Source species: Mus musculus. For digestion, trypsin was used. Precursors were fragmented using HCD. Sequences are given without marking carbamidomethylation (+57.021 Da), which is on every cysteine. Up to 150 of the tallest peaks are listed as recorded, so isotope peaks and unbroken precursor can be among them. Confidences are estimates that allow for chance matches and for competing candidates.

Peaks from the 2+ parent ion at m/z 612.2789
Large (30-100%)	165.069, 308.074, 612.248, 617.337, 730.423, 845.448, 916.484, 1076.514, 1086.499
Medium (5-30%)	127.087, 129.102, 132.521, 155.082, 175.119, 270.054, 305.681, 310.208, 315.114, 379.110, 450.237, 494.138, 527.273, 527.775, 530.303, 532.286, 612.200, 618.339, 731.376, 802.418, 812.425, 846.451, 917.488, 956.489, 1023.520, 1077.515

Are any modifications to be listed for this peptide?
Yes, the following: oxidation on M1.

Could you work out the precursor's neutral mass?
First m/z − 1.00728, then × 2: 1222.543 Da.

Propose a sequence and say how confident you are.
M(+15.99)CADLSQNLR
Confidence: 99%

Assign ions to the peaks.
175.119 [y1] | 530.303 [y4] | 617.337 [y5] | 730.423 [y6] | 845.448 [y7] | 916.484 [y8] | 1076.514 [y9] | 308.074 [b2] | 379.110 [b3] | 494.138 [b4] | 450.237 [y8-NH3 2+] | 315.114 [b3-CH4SO] | 618.339 [y5 isotope] | 846.451 [y7 isotope] | 917.488 [y8 isotope] | 1077.515 [y9 isotope]

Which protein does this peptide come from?
Histocompatibility antigen 60a (H60a, Q3TDZ7), residues 72 to 81.

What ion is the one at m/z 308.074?
Ion: b2. m/z: 308.074. Corresponds to the first 2 residues (MC), charge 1+.

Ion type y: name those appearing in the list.
y1, y4, y5, y6, y7, y8 and y9.